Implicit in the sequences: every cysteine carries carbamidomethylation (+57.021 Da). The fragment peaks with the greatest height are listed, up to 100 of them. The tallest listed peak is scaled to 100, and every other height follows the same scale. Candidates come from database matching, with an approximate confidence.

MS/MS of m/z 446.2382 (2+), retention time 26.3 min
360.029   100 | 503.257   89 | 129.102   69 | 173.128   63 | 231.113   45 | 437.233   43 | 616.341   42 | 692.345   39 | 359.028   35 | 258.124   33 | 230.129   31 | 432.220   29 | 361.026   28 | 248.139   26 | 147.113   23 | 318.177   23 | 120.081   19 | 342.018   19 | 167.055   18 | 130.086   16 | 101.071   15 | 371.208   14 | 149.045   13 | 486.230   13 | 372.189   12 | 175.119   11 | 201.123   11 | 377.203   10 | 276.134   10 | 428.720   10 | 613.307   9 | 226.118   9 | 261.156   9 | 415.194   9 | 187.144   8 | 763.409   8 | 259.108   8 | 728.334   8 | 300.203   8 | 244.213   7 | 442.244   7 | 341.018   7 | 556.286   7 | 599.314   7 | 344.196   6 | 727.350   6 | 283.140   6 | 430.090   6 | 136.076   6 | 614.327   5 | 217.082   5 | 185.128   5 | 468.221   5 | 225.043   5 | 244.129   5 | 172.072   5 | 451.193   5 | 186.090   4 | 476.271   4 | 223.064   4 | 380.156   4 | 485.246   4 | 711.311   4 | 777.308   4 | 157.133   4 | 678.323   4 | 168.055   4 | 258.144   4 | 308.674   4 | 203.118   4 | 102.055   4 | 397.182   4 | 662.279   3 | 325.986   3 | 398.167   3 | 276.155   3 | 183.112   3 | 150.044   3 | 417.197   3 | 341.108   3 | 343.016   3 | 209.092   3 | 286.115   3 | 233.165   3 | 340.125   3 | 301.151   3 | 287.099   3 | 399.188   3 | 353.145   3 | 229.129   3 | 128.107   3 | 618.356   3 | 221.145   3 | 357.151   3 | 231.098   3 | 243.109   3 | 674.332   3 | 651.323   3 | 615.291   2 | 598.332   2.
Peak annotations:
147.113 → y1
261.156 → y2
318.177 → y3
432.220 → y4
503.257 → y5
616.341 → y6
308.674 → y6 2+
763.409 → y7
276.134 → b2
129.102 → y1-H2O
130.086 → y1-NH3
244.129 → y2-NH3
301.151 → y3-NH3
415.194 → y4-NH3
486.230 → y5-NH3
599.314 → y6-NH3
258.124 → b2-H2O
259.108 → b2-NH3
371.208 → b3-H2O
372.189 → b3-NH3
442.244 → b4-H2O
556.286 → b5-H2O
613.307 → b6-H2O
727.350 → b7-H2O
728.334 → b7-NH3
101.071 → a1
248.139 → a2
437.233 → p-H2O 2+
157.133 → int. IA-CO
172.072 → int. NG
185.128 → int. IA
243.109 → int. ANG
286.115 → int. NGN
357.151 → int. ANGN
120.081 → imm F
Top candidate: QFIANGNK [0.99]
Modified residues: none
Chemical formula: C39H62N12O12
Calculated mass: 890.4610 Da
Error: +0.9 ppm
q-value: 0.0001
Order not fixed by the main ion series: none

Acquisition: Source species: Entamoeba histolytica HM-1:IMSS. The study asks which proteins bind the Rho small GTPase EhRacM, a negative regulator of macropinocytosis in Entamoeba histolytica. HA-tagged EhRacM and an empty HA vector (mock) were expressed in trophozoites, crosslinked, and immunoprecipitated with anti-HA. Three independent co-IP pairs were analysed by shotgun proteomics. The sample: strain: HM-1:IMSS; material: trophozoites; genotype: empty vector (pEhEx-HA mock); treatment: DSP crosslinking; medium: BIS medium; extract: anti-HA co-immunoprecipitation eluate. Digestion protease: trypsin. Acquisition was done on Orbitrap Fusion Lumos.